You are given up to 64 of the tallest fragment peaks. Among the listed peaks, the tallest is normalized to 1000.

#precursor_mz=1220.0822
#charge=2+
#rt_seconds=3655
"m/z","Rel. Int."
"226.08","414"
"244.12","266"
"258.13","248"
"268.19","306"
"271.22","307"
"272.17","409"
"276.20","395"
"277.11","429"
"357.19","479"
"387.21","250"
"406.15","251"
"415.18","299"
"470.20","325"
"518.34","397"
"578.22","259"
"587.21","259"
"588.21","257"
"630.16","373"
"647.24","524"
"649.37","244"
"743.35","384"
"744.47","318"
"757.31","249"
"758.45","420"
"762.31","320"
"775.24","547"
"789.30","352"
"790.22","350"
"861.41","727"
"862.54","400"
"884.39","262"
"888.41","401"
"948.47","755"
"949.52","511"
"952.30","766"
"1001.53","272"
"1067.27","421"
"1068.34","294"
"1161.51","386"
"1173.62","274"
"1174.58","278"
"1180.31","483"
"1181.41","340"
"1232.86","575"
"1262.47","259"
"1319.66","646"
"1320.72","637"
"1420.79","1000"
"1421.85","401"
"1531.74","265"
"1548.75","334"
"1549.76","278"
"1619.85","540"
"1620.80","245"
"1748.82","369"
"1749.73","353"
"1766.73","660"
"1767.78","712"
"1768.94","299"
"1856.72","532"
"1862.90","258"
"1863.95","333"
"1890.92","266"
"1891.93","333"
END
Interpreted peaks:
m/z 1856.72: y(16)
m/z 647.24: y(5)
m/z 357.19: b(3)
m/z 226.08: b(2)-H2O
m/z 518.34: y(4)
m/z 276.20: y(2)
m/z 470.20: b(4)
m/z 244.12: b(2)
m/z 1262.47: y(10)
m/z 387.21: y(3)-H2O
m/z 258.13: y(2)-H2O
Match: ENLLIGSTSYVEEEMPQ[Deamidated]IETR
Reliability: favoured, 75%
Not ruled out: none found

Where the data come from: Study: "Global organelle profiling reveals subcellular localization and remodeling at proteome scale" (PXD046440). Species in the dataset: Homo sapiens and Human coronavirus OC43. Experimental condition: strain: HEK293; material: cells. The proteins had been digested by trypsin. MS/MS on Orbitrap Fusion Lumos, fragmentation by HCD. Low-resolution MS/MS; allow 0.5 m/z on fragment masses.